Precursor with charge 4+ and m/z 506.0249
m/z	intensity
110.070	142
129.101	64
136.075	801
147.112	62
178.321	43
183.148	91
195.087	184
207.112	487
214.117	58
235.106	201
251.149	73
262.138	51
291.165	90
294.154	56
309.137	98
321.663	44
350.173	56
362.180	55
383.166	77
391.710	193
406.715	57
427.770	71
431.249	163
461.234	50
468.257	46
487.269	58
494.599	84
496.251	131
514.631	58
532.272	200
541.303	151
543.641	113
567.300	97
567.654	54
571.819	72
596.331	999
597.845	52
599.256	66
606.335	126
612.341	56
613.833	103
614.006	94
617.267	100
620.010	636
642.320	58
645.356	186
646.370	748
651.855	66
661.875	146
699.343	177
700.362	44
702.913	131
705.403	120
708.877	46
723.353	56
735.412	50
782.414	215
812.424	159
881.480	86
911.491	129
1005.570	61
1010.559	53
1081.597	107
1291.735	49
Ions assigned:
147.11,y1 +K
262.14,y2 +D
461.23,y4 +AQ
532.27,y5 +A
645.36,y6 +L
782.41,y7 +H
391.71,y7++
881.48,y8 +V
1081.60,y10 +SL
541.30,y10++
597.85,y11++ +I
1291.74,y12 +P
646.37,y12++
431.25,y12+++
702.91,y13++ +L
514.63,y14+++ +H
543.64,y15+++ +S
596.33,y17+++ +SA
620.01,y18+++ +A
235.11,b2 +YA
617.27,b6
309.14,b6++
129.10,y1-H2O
599.26,b6-H2O
207.11,a2
251.15,int. HL
383.17,int. SASH
110.07,immonium H
136.08,immonium Y
Proposed peptides:
1. YASASHLPISLVHLAAQDK 0.99
Molecular formula: C91H145N25O27
Theoretical neutral mass: 2020.0742 Da
Precursor error: -1.8 ppm
Backbone bonds with an ion: 15 of 18
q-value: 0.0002
Neutral mass: 2020.070 Da
Residues the ladder does not order: S3-A4, S10-L11, A16-Q17
Further peaks fit a co-eluting peptide: GHVNVVVIGHVDSGK (3+), giving b2 195.09, y3 291.17, b3 294.15, b6 606.34, y6 642.32, y7 699.34, b7 705.40, y8 812.42, y9 911.49, y10 1010.56

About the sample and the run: Organisms in this study: Yarrowia lipolytica and Rhodotorula toruloides. Protein cleavage by trypsin. Fragmentation method: HCD.